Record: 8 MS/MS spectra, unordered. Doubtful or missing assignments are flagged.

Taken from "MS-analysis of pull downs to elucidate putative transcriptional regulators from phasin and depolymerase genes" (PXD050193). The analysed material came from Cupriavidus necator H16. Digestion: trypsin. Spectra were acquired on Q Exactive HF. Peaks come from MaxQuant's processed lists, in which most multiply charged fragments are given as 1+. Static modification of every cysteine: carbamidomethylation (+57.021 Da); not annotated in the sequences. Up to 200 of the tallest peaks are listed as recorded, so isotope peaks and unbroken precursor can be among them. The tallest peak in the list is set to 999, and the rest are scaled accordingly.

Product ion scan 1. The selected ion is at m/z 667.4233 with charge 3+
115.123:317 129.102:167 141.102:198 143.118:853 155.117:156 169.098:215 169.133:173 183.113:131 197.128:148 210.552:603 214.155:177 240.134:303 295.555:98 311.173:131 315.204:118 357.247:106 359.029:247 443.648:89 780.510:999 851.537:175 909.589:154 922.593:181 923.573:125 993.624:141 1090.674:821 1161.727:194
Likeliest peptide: no peptide assigned
Neutral mass: 1999.248 Da

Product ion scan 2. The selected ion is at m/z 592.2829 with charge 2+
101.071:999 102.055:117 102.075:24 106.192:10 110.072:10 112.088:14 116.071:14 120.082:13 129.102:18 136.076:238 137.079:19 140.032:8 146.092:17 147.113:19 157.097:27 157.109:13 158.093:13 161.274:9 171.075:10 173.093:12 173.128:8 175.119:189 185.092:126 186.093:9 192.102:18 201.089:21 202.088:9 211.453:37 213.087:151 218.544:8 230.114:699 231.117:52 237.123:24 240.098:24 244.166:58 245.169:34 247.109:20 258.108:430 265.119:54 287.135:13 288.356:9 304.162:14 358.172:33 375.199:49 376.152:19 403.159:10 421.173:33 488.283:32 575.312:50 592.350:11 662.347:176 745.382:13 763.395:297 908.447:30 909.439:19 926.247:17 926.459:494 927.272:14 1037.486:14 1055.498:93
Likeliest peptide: no reliable match
Neutral mass: 1182.551 Da

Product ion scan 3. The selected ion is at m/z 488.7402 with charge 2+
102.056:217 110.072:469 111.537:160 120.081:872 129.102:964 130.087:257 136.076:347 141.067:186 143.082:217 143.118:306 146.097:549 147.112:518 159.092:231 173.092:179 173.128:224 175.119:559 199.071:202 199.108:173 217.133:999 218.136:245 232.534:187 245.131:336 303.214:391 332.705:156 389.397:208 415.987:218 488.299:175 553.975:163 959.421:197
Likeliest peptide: not identified
Neutral mass: 975.466 Da

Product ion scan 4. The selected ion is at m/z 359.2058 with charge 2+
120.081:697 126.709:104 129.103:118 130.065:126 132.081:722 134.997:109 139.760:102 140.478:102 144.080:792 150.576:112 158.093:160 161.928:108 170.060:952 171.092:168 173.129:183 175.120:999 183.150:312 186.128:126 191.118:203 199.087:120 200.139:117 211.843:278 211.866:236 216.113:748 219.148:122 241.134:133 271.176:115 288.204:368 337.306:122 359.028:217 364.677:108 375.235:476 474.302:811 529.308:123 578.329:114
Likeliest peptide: none found
Neutral mass: 716.397 Da

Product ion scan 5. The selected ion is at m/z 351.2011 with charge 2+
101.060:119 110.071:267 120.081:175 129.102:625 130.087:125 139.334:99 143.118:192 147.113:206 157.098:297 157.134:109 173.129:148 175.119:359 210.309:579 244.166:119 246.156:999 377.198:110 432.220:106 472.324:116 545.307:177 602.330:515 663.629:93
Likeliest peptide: VGLDAAR
Confidence: 0.90
Theoretical neutral mass: 700.3868 Da
Precursor error: +1.2 ppm
Bonds covered: 5 of 6
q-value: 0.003
From protein: Peptidase U35 phage prohead HK97 (CNECB9_1190025, A0A1K0I9R1)
Neutral mass: 700.388 Da
What each peak is:
y1 175.119
y2 246.156
y4 432.220
y5 545.307
y6 602.330
b2 157.098
a2 129.102

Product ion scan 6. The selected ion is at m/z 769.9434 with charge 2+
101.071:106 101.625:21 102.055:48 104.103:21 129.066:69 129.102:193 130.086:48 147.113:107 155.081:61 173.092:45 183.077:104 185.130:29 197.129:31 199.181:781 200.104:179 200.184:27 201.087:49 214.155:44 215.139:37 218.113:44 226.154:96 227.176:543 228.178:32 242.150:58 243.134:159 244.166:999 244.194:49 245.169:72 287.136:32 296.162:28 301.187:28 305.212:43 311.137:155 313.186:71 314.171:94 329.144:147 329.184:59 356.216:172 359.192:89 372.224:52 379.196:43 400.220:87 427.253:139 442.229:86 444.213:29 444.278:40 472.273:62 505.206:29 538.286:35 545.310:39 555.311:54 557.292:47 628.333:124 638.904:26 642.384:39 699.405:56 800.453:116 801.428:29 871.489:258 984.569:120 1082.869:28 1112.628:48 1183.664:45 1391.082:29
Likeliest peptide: no reliable match
Neutral mass: 1537.872 Da

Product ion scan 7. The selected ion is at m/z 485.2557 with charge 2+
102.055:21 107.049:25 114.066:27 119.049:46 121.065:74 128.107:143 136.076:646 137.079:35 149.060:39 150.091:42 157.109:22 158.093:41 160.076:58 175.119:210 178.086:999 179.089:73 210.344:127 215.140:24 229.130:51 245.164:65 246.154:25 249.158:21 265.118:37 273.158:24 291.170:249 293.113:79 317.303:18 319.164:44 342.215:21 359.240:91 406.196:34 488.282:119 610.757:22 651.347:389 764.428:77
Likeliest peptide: unassigned
Neutral mass: 968.497 Da

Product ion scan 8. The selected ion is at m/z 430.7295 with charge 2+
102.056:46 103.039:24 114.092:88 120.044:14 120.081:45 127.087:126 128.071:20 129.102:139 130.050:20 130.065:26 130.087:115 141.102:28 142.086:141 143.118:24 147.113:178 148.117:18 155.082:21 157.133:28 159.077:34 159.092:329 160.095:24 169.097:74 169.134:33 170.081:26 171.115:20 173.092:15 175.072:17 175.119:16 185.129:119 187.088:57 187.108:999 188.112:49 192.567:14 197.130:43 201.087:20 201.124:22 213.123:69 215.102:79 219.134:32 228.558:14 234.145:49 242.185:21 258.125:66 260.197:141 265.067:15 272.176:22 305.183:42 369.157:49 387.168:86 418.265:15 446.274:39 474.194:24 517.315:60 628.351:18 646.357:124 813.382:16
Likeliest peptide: DVEAWLK
Confidence: 0.90
Theoretical neutral mass: 859.4440 Da
Precursor error: +0.6 ppm
Bonds covered: 5 of 6
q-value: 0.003
Neutral mass: 859.444 Da
What each peak is:
y1 147.113
y2 260.197
y3 446.274
y4 517.315
y5 646.357
b2 215.102
y1-H2O 129.102
y1-NH3 130.087
y2-H2O 242.185
y5-H2O 628.351
a2 187.108
int(EA-CO) 173.092
int(EA) 201.087
int(AW) 258.125
int(EAW-H2O) 369.157
int(EAW) 387.168
E immonium 102.056
W immonium 159.092
y1 13C 148.117
W immonium 13C 160.095
a2 13C 188.112